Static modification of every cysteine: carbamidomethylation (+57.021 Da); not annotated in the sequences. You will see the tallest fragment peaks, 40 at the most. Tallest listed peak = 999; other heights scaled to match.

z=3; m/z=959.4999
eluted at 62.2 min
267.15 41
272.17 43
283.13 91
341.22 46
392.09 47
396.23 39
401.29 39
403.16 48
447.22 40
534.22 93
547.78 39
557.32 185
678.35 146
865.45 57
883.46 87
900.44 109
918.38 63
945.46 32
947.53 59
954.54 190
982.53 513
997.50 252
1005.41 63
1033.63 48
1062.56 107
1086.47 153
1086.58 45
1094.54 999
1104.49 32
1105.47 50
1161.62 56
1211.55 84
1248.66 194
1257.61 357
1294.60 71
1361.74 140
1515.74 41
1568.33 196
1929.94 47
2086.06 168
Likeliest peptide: RPAAISAESVPGSYEISVDRLPLGQTY, probability 90%
Elemental formula: C127H202N34O42
Theoretical neutral mass: 2875.4716 Da
Matched intensity: 36%
Neutral mass: 2875.478 Da
Termini: one end was not made by the enzyme
Stretches of unproven order: R1-S9, P11-E15, P22-Q25, T26-Y27
Peak assignments:
267.15 41 [?]
272.17 43 [?]
283.13 91 [y2]
341.22 46 [?]
392.09 47 [?]
396.23 39 [internal PLGQ]
401.29 39 [?]
403.16 48 [?]
447.22 40 [?]
534.22 93 [internal PGSYE]
547.78 39 [?]
557.32 185 [?]
678.35 146 [y6]
865.45 57 [b9-H2O]
883.46 87 [b9]
900.44 109 [?]
918.38 63 [?]
945.46 32 [?]
947.53 59 [y8]
954.54 190 [?]
982.53 513 [b10]
997.50 252 [?]
1005.41 63 [?]
1033.63 48 [?]
1062.56 107 [y9]
1086.47 153 [?]
1086.58 45 [?]
1094.54 999 [?]
1104.49 32 [?]
1105.47 50 [?]
1161.62 56 [y10]
1211.55 84 [?]
1248.66 194 [y11]
1257.61 357 [?]
1294.60 71 [?]
1361.74 140 [y12]
1515.74 41 [b15]
1568.33 196 [?]
1929.94 47 [b19]
2086.06 168 [b20]

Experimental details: Taxon: Schistosoma mansoni. Sample details: material: esophageal fragment; time: adult, 45 days after mouse infection. Digestion: trypsin.